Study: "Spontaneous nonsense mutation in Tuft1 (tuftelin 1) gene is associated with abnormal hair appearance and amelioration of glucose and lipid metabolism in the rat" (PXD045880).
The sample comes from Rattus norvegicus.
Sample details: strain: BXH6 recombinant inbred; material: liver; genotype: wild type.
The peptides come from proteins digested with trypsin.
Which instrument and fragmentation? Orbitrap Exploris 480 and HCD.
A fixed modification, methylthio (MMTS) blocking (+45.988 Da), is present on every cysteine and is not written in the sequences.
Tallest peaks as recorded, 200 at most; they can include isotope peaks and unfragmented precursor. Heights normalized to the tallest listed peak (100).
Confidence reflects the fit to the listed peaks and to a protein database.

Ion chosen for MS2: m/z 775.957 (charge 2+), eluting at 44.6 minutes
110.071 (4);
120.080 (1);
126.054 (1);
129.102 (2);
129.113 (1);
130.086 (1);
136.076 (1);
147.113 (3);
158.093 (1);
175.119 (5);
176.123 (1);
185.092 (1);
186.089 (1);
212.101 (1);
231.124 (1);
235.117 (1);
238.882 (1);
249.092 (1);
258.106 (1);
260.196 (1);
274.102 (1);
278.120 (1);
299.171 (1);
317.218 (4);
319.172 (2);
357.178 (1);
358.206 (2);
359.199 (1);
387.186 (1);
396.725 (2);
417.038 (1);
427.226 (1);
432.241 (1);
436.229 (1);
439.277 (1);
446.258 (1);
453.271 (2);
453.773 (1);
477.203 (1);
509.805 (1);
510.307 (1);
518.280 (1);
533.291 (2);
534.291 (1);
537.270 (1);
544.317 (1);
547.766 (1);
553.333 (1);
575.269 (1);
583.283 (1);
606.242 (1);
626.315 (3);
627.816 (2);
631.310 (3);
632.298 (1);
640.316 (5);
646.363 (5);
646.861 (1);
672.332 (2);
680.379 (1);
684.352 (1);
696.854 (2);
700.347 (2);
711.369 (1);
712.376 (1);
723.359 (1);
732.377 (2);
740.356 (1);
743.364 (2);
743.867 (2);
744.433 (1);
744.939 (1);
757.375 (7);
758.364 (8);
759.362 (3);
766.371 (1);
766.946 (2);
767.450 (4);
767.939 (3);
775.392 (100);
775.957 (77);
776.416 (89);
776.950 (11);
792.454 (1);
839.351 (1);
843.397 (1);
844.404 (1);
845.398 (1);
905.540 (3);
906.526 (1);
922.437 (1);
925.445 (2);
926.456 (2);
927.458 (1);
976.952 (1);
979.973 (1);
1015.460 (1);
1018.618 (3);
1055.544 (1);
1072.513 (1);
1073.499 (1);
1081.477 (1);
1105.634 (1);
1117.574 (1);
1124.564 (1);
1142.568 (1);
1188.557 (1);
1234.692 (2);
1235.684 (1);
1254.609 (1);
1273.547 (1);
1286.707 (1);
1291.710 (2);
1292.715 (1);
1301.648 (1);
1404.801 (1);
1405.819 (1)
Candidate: RVHNATLILSEGLK, 99%
Mods: none | Molecular formula: C68H119N21O20 | Matched intensity: 30% | Cleavages seen: 7 of 13 | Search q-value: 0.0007
Peak labels: y(1)+ +K (147.113) | y(2)+ +L (260.196) | y(3)+ +G (317.218) | y(4)+ +E (446.258) | y(5)+ +S (533.291) | b(7)+ (792.454) | b(7)++ (396.725) | b(8)+ +I (905.540) | b(8)++ (453.271) | b(9)+ +L (1018.618) | b(9)++ (509.805) | b(10)+ +S (1105.634) | b(10)++ (553.333) | b(11)+ +E (1234.692) | b(12)+ +G (1291.710) | b(12)++ (646.363) | b(13)+ +L (1404.801) | y(1)-H2O+ (129.102) | y(1)-NH3+ (130.086) | b(10)-H2O++ (544.317) | a(1)+ (129.113) | precursor-H2O++ (766.946) | precursor-NH3++ (767.450) | precursor++ (775.957) | SEG internal (274.102) | LSEG internal (387.186) | imm(H) (110.071) | b(8)++ 13C (453.773) | b(9)++ 13C (510.307) | y(5)+ 13C (534.291) | b(12)++ 13C (646.861) | b(12)+ 13C (1292.715)